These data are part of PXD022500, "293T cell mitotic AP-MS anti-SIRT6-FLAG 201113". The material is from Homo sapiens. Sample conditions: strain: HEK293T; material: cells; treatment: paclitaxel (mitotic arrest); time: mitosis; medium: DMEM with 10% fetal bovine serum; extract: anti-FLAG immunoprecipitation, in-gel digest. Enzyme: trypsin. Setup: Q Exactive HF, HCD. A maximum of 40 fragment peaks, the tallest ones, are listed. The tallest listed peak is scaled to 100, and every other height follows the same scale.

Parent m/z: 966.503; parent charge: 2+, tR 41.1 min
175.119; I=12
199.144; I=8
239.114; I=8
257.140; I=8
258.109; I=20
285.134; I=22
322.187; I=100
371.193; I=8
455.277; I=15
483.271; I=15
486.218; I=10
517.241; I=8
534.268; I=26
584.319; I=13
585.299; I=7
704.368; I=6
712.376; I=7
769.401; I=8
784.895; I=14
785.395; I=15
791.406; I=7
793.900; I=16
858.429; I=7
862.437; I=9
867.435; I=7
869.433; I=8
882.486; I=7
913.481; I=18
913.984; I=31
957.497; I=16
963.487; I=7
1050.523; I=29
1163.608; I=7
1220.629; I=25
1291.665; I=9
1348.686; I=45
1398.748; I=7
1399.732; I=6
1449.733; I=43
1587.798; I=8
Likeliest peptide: VVFHTGAGISTASGIPDFR - high, 99%
Mods: none; Chemical formula: C87H134N24O26; Monoisotopic mass: 1930.9901 Da; Explained intensity: 82%; Backbone bonds with an ion: 15 of 18; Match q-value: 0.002; Protein: NAD-dependent protein deacylase sirtuin-6 (SIRT6, Q8N6T7); Measured neutral mass: 1930.991 Da; Cleavage: one end was not made by the enzyme; Residues whose order the peaks leave open: G14-I15, P16-D17
Labelled peaks: {"y1": 175.12, "b2": 199.14, "HT internal": 239.11, "FH-CO internal": 257.14, "FH internal": 285.13, "y2": 322.19, "a4": 455.28, "b4": 483.27, "y4-NH3": 517.24, "y4": 534.27, "b5": 584.32, "y6": 704.37, "b7": 712.38, "b8": 769.40, "y16-H2O++": 784.90, "y16-H2O++ M+1": 785.40, "y7": 791.41, "y16++": 793.90, "y17-H2O++": 858.43, "y8": 862.44, "y17++": 867.44, "b9": 882.49, "prec-H2O++": 957.50, "y9": 963.49, "y10": 1050.52, "y11": 1163.61, "y12": 1220.63, "y13": 1291.67, "y14": 1348.69, "b15": 1398.75, "y15": 1449.73}